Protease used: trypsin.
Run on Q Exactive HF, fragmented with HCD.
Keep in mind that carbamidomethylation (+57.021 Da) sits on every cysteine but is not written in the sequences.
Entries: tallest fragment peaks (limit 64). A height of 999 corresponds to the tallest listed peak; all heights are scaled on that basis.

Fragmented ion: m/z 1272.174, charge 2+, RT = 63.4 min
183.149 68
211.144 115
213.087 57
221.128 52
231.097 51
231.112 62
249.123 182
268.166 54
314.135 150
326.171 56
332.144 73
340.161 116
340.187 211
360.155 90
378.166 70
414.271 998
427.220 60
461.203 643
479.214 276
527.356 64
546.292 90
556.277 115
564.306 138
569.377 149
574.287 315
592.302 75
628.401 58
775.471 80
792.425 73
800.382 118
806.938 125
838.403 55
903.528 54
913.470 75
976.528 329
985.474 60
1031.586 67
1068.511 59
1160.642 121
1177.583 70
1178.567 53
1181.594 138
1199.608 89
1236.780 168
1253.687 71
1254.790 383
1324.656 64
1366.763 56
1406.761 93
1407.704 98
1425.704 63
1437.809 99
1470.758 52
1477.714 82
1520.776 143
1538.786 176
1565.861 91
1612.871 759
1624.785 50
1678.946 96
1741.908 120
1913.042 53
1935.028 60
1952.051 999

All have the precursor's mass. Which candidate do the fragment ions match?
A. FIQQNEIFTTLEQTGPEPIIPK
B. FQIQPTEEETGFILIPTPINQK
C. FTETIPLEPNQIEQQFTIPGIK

C - FTETIPLEPNQIEQQFTIPGIK.

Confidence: firm
Assigned peaks:
183.15: internal IP-CO
211.14: internal IP
213.09: internal TE-H2O
221.13: a2
231.10: internal TE
231.11: b2-H2O
249.12: b2
268.17: internal IPG
314.14: internal TET-H2O
332.14: internal TET
340.16: internal PNQ
340.19: internal PLE
360.16: b3-H2O
378.17: b3
414.27: y4
461.20: b4-H2O
479.21: b4
527.36: y5
564.31: a5
574.29: b5-H2O
592.30: b5
628.40: y6
775.47: y7
806.94: y14²⁺
903.53: y8
913.47: b8-H2O
976.53: y17²⁺
1031.59: y9
1160.64: y10
1612.87: y14
1741.91: y15
1935.03: y17-NH3
1952.05: y17